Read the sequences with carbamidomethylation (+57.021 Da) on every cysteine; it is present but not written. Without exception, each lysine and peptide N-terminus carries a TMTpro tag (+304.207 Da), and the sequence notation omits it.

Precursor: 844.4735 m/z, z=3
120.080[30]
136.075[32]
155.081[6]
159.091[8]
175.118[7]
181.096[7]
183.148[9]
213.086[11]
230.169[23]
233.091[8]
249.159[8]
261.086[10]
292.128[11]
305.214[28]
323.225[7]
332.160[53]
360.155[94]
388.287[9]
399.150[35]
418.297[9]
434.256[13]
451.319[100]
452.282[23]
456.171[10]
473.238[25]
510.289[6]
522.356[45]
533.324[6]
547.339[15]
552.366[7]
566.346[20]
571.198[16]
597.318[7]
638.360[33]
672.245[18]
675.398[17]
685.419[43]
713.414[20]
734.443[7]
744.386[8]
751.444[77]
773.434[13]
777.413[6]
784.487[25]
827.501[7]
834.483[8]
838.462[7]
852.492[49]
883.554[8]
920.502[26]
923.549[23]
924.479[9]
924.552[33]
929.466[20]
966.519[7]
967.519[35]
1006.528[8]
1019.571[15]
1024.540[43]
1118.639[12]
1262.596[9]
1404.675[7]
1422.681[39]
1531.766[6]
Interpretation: FWITN[Deamidated]GPDADILVVYAK [99%]
Monoisotopic mass: 2530.3969 Da | Intensity explained: 52% | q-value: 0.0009 | Organism: Mus musculus | Neutral mass: 2530.399 Da | Order not fixed by the main ion series: P7-D10
What each peak is:
mz,ion
120.080,imm F
136.075,imm Y
155.081,internal GP
159.091,imm W
213.086,internal PD
305.214,whole tag
399.150,internal PDAD
451.319,y1
452.282,b1
522.356,y2
638.360,b2
685.419,y3
751.444,b3
784.487,y4
834.483,b4-H2O
838.462,p-H2O 3+
852.492,b4
883.554,y5
967.519,b5
1006.528,b6-H2O
1024.540,b6
1404.675,b10-H2O
1422.681,b10

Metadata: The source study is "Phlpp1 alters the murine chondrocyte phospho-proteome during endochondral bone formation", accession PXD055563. This one is from Mus musculus. Experimental condition: material: chondrocytes; extract: total protein (unenriched); fraction: 01. enzyme=trypsin. The mass spectrometer was Orbitrap Fusion Lumos.